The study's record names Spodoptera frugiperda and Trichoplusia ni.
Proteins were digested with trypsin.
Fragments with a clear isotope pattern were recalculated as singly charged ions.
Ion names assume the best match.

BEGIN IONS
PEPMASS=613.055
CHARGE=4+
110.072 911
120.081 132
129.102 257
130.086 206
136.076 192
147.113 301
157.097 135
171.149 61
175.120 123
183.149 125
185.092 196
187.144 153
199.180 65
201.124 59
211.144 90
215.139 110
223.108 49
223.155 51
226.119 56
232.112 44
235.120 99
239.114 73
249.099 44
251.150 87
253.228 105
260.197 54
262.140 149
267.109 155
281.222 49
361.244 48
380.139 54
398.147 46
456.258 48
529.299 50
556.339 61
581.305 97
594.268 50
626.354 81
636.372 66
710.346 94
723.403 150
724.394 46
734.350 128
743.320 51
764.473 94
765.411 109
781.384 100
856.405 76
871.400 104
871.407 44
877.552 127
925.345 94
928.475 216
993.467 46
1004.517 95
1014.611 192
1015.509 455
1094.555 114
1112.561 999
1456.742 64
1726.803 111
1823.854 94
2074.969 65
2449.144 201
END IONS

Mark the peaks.
imm. H: 110.07
y1-18: 129.10
y1-17: 130.09
imm. Y: 136.08
y1: 147.11
a2: 239.11
b2-18: 249.10
y2: 262.14
b2: 267.11
b3-18: 380.14
b3: 398.15
DALR internal: 456.26
y5: 529.30
b5-18: 594.27
y6: 626.35
y7: 723.40
b6: 743.32
b7: 856.41
b8: 993.47
y13: 1456.74
b14: 1726.80
b15: 1823.85
b18: 2074.97

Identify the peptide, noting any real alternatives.
  HEMLTMLHYDALRDPPPGIDK (prob. 0.99)